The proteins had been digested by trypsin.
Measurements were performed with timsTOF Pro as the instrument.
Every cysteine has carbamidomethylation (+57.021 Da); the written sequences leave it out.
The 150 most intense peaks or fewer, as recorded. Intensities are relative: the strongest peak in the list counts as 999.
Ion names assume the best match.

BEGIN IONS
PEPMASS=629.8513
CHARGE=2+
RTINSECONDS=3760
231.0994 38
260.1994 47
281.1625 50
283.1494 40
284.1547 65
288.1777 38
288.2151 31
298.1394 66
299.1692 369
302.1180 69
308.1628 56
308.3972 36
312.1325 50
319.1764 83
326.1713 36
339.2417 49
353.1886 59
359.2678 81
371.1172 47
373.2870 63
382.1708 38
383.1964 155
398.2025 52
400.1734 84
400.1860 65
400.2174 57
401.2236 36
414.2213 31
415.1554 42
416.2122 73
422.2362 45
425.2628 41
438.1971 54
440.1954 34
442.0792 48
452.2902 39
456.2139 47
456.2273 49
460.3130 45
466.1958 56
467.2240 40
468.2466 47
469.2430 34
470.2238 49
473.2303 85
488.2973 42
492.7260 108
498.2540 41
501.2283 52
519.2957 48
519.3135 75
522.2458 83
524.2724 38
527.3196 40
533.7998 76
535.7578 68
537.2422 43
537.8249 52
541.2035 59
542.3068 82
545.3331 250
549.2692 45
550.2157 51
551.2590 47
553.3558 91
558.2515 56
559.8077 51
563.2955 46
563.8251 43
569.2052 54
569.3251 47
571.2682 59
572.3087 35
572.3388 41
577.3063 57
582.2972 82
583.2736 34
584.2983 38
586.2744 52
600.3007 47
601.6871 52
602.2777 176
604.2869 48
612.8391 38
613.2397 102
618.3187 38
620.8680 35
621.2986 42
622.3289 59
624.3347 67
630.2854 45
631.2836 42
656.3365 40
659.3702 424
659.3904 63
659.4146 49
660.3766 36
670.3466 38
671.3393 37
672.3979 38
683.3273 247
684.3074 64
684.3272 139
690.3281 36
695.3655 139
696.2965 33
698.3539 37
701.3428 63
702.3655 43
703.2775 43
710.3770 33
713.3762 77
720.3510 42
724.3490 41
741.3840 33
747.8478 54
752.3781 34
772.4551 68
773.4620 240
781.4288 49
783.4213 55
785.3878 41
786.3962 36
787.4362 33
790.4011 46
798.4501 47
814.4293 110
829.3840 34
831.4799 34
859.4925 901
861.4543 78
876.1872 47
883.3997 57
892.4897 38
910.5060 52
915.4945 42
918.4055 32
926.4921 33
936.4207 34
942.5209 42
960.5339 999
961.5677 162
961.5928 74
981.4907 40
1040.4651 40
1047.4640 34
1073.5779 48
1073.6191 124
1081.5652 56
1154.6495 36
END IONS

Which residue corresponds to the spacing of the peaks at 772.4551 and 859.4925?
Measured gap 87.0374 versus residue mass 87.0320: a match to serine (S).

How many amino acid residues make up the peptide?
Number of residues: 12.

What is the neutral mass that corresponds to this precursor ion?
From (m/z − 1.00728) × 2 we get 1257.688 Da.

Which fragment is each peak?
260.20 = y2, 281.16 = b3-H2O, 299.17 = b3, 359.27 = y3, 383.20 = b4-NH3, 400.22 = b4, 416.21 = int. TSLN, 469.24 = b5-H2O, 470.22 = b5-NH3, 527.32 = y5-H2O, 545.33 = y5, 563.83 = y11-H2O^2, 659.37 = y6, 660.38 = y6 iso1, 772.46 = y7, 859.49 = y8, 883.40 = b9-NH3, 942.52 = y9-H2O, 960.53 = y9, 981.49 = b10-H2O, 1073.62 = y10

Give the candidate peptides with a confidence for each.
NALTSLNGEVIK
Confidence: high

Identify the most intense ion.
At m/z 960.5339 the ion is y9, which denotes the last 9 residues (TSLNGEVIK), charge 1+.